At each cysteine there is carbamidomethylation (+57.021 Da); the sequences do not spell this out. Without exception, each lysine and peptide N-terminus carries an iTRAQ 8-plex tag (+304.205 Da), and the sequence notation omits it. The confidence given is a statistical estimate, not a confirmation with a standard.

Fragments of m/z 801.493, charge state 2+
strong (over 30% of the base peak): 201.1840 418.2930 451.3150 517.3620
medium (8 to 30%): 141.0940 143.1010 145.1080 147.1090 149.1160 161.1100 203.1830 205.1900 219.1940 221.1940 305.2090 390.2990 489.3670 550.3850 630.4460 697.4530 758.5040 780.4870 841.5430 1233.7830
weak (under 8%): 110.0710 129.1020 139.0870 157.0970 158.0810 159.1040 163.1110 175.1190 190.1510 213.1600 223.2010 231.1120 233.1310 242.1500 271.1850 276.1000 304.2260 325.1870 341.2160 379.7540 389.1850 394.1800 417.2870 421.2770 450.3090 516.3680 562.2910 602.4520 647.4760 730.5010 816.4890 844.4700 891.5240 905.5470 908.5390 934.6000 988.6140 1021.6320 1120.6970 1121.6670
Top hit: LVIQM[+15.9949]FVK - very high
Formula: C61[13C]14H128N16[15N]2O17S
Share of listed intensity explained: 57%
Measured neutral mass: 1600.971 Da
Residues whose order the peaks leave open: none
Identified fragments: 451.32: y1+, 550.39: y2+, 697.45: y3+, 418.29: b1+, 517.36: b2+, 630.45: b3+, 758.50: b4+, 905.55: b5+, 780.49: y4-CH4SO+, 1021.63: y6-CH4SO+, 1120.70: y7-CH4SO+, 841.54: b5-CH4SO+, 988.61: b6-CH4SO+, 390.30: a1+, 489.37: a2+, 602.45: a3+, 213.16: internal-VI, 242.15: internal-IQ, 276.10: internal-QM[+15.9949], 341.22: internal-VIQ, 389.19: internal-IQM[+15.9949], 394.18: internal-M[+15.9949]FV, 305.21: cleaved tag

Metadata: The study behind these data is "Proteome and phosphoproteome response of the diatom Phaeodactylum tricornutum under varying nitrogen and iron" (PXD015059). The sample comes from Phaeodactylum tricornutum. Recorded for this sample: material: cells. The digest was prepared with trypsin. Instrument for these spectra: LTQ Orbitrap Velos.